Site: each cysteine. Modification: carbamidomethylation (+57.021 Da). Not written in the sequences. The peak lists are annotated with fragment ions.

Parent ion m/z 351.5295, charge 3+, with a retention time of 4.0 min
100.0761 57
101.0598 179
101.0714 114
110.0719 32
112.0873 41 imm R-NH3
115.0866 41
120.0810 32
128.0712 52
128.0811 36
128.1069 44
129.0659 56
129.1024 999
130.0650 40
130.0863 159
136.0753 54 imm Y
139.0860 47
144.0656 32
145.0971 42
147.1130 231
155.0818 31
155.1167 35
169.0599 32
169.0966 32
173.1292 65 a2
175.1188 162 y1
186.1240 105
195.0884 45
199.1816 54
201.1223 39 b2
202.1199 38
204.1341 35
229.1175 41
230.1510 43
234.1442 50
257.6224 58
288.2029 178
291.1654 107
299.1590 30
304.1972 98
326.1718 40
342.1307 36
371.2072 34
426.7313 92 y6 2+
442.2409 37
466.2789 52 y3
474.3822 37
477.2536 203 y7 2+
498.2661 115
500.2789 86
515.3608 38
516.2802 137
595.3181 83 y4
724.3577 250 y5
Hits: {"VTKEEYKR": 0.99}
Molecular formula: C46H77N13O15; Error: +0.4 ppm; Bond coverage: 6 of 7; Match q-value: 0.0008

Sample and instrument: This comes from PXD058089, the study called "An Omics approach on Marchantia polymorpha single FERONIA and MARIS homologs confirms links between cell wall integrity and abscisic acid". Organism(s): Marchantia polymorpha. Recorded for this sample: run type: fraction series; material: thallus with rhizoids; pooled conditions: Tak-1, Tak-2, Mpfer-1, Mpmri-1; extract: strong cation exchange fractionation; fraction: SCX fraction 8. Proteins were proteolysed with trypsin. Note that the data were acquired on Q Exactive Plus with HCD fragmentation.